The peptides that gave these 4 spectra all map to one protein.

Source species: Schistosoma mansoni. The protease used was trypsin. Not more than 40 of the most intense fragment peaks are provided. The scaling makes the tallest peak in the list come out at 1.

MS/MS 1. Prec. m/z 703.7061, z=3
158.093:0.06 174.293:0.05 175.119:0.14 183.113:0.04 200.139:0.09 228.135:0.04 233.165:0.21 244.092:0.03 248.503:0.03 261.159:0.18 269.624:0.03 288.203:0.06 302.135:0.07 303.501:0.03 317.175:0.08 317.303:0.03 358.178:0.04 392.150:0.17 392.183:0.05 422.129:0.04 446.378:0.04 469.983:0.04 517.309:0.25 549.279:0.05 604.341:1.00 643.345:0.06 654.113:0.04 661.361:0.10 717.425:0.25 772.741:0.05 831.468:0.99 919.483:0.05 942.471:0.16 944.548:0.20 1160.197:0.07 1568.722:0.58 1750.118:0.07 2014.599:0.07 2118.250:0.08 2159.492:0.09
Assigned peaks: y1-NH3 (158.09); y1 (175.12); internal-IN-CO (200.14); internal-IN (228.14); a2 (233.17); internal-NE (244.09); b2 (261.16); y2 (288.20); internal-TAE (302.14); y5 (517.31); y6 (604.34); b6-H2O (643.35); b6 (661.36); y7 (717.43); y8 (831.47); y9 (944.55)
Likeliest peptide: FLTAEVFNNEINISGTALR [0.99]

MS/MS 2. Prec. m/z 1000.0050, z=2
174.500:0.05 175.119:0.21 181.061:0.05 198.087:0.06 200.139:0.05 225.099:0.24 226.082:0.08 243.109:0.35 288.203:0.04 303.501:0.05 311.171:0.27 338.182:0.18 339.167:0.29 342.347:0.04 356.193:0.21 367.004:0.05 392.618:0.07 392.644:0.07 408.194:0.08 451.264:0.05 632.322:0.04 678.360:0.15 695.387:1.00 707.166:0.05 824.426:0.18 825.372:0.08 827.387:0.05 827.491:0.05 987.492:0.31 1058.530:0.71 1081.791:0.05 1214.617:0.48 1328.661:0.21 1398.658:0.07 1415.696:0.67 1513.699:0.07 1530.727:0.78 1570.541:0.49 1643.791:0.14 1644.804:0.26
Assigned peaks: y1 (175.12); b2-H2O (225.10); b2-NH3 (226.08); b2 (243.11); y2 (288.20); b3-H2O (338.18); b3-NH3 (339.17); b3 (356.19); internal-PFY (408.19); y3 (451.26); y5-NH3 (678.36); y5 (695.39); y6 (824.43); b8-NH3 (825.37); y7 (987.49); y8 (1058.53); y10 (1214.62); y11 (1328.66); y12-NH3 (1398.66); y12 (1415.70); y13-NH3 (1513.70); y13 (1530.73)
Likeliest peptide: QNILDSNGVAYEPFYIR [0.99]

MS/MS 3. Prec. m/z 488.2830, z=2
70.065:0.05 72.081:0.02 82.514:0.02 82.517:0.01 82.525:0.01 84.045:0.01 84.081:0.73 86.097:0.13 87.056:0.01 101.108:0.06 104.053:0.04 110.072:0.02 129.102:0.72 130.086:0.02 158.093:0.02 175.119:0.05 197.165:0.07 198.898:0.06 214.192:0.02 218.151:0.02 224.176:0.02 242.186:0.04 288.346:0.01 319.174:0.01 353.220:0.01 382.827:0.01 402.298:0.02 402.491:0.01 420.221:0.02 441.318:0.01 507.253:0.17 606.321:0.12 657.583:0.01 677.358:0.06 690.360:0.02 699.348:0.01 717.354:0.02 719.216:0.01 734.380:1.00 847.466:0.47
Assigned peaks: V immonium (72.08); K-NH3 immonium (84.08); L/I immonium (86.10); a1 (101.11); y1-NH3 (158.09); y1 (175.12); a2 (214.19); b2-H2O (224.18); b2 (242.19); y3 (319.17); b4-NH3 (353.22); y4 (420.22); y5 (507.25); y6 (606.32); y7 (677.36); y8-NH3 (717.35); y8 (734.38); y9 (847.47)
Likeliest peptide: KLGAVSTSGR [0.99]

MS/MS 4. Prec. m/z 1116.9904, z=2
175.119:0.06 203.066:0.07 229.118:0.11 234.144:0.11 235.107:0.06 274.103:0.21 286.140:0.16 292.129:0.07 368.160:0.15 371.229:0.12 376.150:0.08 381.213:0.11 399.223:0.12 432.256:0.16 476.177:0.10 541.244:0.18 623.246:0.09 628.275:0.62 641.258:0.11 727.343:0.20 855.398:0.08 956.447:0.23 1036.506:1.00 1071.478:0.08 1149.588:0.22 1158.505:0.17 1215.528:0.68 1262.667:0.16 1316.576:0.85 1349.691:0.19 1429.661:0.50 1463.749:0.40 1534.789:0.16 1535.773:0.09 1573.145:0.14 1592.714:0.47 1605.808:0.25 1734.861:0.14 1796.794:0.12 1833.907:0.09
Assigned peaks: b2 (203.07); y2 (234.14); internal-AY (235.11); b3 (274.10); internal-AYG (292.13); internal-YGF (368.16); y3 (381.21); b5-H2O (476.18); y4 (541.24); b6-H2O (623.25); y5 (628.28); b6 (641.26); y6 (727.34); y7 (855.40); y8 (956.45); y9 (1071.48); y10 (1158.51); y11 (1215.53); y12 (1316.58); y13 (1429.66); y14 (1592.71); y16 (1796.79)
Likeliest peptide: SDAYGFYLTGSDTQVSC(cam)FSK [0.99]

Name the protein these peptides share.
Fascin, putative (C4QKQ7).

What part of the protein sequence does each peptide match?
FLTAEVFNNEINISGTALR (26-44), SDAYGFYLTGSDTQVSCFSK (107-126), KLGAVSTSGR (445-454), QNILDSNGVAYEPFYIR (494-510).

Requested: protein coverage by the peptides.
A total of 66 of 618 residues (11%).